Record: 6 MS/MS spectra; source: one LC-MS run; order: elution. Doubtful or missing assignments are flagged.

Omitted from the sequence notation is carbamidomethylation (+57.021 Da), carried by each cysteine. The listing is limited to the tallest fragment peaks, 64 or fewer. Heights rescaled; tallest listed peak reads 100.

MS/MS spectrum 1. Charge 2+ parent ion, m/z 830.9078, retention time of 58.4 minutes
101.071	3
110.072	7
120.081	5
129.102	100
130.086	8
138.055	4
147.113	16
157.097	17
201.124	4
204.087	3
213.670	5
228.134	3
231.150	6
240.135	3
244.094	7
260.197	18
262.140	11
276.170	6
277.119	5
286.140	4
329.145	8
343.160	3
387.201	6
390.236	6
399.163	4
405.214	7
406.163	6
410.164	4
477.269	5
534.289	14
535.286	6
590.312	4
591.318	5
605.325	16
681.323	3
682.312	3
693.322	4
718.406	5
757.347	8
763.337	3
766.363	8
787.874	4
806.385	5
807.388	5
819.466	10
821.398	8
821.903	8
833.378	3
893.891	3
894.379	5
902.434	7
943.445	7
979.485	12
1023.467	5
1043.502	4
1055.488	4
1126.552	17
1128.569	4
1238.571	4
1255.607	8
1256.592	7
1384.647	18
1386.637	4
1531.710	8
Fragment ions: 147.11 is y1+, 262.14 is y2+, 390.24 is y3+, 477.27 is y4+, 534.29 is y5+, 605.33 is y6+, 718.41 is y7+, 819.47 is y8+, 979.49 is y9+, 1126.55 is y10+, 1255.61 is y11+, 1384.65 is y12+, 1531.71 is y13+, 766.36 is y13++, 276.17 is b2+, 405.21 is b3+, 681.32 is b5+, 1055.49 is b8+, 757.35 is b13++, 129.10 is y1-H2O+, 130.09 is y1-NH3+, 1238.57 is y11-NH3+, 387.20 is b3-H2O+, 821.40 is p-H2O++, 821.90 is p-NH3++, 277.12 is internal FE, 406.16 is internal FEE, 120.08 is immonium F
Likeliest peptide: KFEEFCTLAGSKDK selected as M+1
Match confidence: near certain, 99%
Other contenders: none
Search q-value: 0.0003

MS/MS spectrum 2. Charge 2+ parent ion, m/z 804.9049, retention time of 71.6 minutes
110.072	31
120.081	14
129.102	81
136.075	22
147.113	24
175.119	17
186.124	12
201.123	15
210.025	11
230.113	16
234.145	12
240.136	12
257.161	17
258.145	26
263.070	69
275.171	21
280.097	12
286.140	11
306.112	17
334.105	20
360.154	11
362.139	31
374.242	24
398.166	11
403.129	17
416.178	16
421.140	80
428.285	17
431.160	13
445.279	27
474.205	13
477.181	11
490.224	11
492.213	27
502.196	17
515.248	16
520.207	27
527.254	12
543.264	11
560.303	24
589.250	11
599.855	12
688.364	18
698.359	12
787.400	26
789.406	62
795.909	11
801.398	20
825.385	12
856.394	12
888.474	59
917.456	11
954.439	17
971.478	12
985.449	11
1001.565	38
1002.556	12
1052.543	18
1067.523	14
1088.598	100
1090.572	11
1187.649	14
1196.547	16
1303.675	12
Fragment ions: 147.11 is y1+, 275.17 is y2+, 374.24 is y3+, 445.28 is y4+, 560.30 is y5+, 688.36 is y6+, 789.41 is y7+, 888.47 is y8+, 1001.57 is y9+, 1088.60 is y10+, 1187.65 is y11+, 306.11 is b3+, 421.14 is b4+, 520.21 is b5+, 129.10 is y1-H2O+, 257.16 is y2-H2O+, 258.15 is y2-NH3+, 403.13 is b4-H2O+, 502.20 is b5-H2O+, 492.21 is a5+, 201.12 is internal SL, 230.11 is internal TQ, 263.07 is internal M[+15.9949]D, 286.14 is internal DAV, 334.11 is internal AM[+15.9949]D, 362.14 is internal M[+15.9949]DV, 416.18 is internal TQDA
Likeliest peptide: SAM[+15.9949]DVSLVTQDAVQK selected as M+1
Match confidence: near certain, 99%
Other contenders: none
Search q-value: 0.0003 | From protein: Vitellogenin domain-containing protein (DPMN_026668, A0A9D4LTV2)

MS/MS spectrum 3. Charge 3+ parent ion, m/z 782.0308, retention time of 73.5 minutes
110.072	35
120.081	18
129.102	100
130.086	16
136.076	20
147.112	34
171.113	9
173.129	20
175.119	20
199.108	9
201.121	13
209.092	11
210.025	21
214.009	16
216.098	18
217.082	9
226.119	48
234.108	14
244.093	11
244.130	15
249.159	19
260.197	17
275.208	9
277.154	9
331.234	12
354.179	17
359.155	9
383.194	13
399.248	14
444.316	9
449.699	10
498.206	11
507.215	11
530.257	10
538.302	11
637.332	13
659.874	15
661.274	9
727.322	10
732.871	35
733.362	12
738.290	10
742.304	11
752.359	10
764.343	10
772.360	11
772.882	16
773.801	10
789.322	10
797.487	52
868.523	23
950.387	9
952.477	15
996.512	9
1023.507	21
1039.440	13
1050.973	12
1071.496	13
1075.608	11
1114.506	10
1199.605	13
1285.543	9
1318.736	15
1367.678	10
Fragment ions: 147.11 is y1+, 260.20 is y2+, 331.23 is y3+, 444.32 is y4+, 797.49 is y7+, 399.25 is y7++, 868.52 is y8+, 244.13 is b2+, 359.16 is b3+, 789.32 is b7+, 507.22 is b9++, 738.29 is b13++, 773.80 is b14++, 950.39 is b17++, 129.10 is y1-H2O+, 130.09 is y1-NH3+, 226.12 is b2-H2O+, 498.21 is b9-H2O++, 354.18 is internal PQQ, 538.30 is internal PQQLA, 110.07 is immonium H
Likeliest peptide: DKDDTVDHSMDTDAPQQLALK selected as M+1
Match confidence: near certain, 99%
Other contenders: none
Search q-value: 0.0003 | From protein: Dynein heavy chain, cytoplasmic (DPMN_093307, A0A9D4R1R3)

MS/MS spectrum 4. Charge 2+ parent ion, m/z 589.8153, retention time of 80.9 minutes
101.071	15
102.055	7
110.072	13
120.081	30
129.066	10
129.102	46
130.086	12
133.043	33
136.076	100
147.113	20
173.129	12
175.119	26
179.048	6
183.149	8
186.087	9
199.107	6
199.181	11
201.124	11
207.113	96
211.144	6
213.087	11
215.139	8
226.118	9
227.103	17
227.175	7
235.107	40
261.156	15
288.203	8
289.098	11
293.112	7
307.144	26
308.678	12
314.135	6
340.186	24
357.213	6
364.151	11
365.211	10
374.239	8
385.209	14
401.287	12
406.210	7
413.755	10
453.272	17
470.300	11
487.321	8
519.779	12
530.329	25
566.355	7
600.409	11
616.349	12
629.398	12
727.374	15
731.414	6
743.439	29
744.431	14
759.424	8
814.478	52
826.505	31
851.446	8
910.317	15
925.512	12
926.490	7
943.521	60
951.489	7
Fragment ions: 175.12 is y1+, 288.20 is y2+, 401.29 is y3+, 530.33 is y4+, 629.40 is y5+, 743.44 is y6+, 814.48 is y7+, 943.52 is y8+, 235.11 is b2+, 364.15 is b3+, 925.51 is y8-H2O+, 926.49 is y8-NH3+, 207.11 is a2+, 186.09 is internal AN, 199.18 is internal LL-CO, 227.18 is internal LL, 293.11 is internal YE, 102.06 is immonium E, 136.08 is immonium Y
Likeliest peptide: AYEANVELLR selected as M+1
Match confidence: near certain, 99%
Other contenders: none
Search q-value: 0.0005 | From protein: Cathepsin propeptide inhibitor domain-containing protein (DPMN_033258, A0A9D4M5J8)

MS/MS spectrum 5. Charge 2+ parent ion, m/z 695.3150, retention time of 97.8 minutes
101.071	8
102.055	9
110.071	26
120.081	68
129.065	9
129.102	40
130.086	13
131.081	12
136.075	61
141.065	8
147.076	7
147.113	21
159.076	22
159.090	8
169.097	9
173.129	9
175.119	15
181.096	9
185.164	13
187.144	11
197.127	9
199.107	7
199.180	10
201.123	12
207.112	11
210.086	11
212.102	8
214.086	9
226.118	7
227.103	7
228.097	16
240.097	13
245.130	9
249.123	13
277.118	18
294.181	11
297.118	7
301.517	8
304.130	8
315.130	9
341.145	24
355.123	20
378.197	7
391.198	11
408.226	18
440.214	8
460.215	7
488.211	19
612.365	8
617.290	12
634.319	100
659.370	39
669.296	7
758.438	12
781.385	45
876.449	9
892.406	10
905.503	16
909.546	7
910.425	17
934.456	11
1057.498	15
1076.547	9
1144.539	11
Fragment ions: none
Likeliest peptide: no confident match

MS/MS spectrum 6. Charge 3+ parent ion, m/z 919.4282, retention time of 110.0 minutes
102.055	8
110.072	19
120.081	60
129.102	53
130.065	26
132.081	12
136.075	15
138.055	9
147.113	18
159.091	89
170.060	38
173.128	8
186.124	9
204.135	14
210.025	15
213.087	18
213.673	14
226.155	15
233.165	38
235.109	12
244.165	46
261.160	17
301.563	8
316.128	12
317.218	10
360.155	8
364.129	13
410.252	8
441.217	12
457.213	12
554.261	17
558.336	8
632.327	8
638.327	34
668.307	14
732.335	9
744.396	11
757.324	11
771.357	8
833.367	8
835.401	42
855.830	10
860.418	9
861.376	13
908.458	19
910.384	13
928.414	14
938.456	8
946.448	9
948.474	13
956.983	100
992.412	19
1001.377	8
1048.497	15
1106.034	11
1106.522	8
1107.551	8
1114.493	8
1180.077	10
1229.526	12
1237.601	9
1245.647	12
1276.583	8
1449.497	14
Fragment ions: 147.11 is y1+, 204.14 is y2+, 317.22 is y3+, 938.46 is y17++, 1048.50 is y19++, 1106.03 is y20++, 129.10 is y1-H2O+, 186.12 is y2-H2O+, 1276.58 is y23-H2O++, 360.16 is internal PDF, 102.06 is immonium E, 110.07 is immonium H, 120.08 is immonium F, 136.08 is immonium Y, 159.09 is immonium W
Likeliest peptide: WPDFN[+0.9840]GYGFNLHAEKEQGGQYIGK
Match confidence: likely, 70%
Other contenders: other [long shot, 30%]

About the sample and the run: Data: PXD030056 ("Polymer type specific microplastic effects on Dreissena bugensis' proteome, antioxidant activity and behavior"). The sample comes from Dreissena rostriformis bugensis. Digestive gland lysed in urea/thiourea/CHAPS buffer, sonicated, reduced, alkylated and trypsin-digested in solution; nano-LC on PepMap C18 (50 cm) with 170 min gradient; Q Exactive HF-X data-dependent acquisition, top 15. The sample: material: digestive gland. Proteolysis was carried out with trypsin. Spectra were acquired on Q Exactive HF-X.